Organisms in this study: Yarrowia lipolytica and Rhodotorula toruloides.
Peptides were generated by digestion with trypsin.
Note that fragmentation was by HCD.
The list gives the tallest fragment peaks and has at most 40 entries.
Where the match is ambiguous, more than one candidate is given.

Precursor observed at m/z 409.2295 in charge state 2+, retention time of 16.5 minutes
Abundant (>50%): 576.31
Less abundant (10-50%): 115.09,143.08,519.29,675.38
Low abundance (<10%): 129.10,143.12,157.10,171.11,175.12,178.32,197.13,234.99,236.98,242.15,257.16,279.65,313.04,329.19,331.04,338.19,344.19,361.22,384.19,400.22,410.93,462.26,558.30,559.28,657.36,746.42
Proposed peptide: AAVGGTSVR - very high, 99%
Molecular formula: C33H60N12O12 | Calculated mass: 816.4454 Da | Precursor mass error: -1.1 ppm | Matched intensity: 91% | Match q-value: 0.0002
Fragment matches: y1 (175.12); y3 (361.22); y4 (462.26); y5 (519.29); y6 (576.31); y7 (675.38); y7²⁺ (338.19); y8 (746.42); b2 (143.08); b3 (242.15); y2-NH3 (257.16); y3-NH3 (344.19); y6-H2O (558.30); y6-NH3 (559.28); y6-H2O²⁺ (279.65); y7-H2O (657.36); y7-H2O²⁺ (329.19); a2 (115.09); prec-H2O²⁺ (400.22); int(VG-CO) (129.10); int(AV-CO) (143.12); int(VG) (157.10); int(AV) (171.11)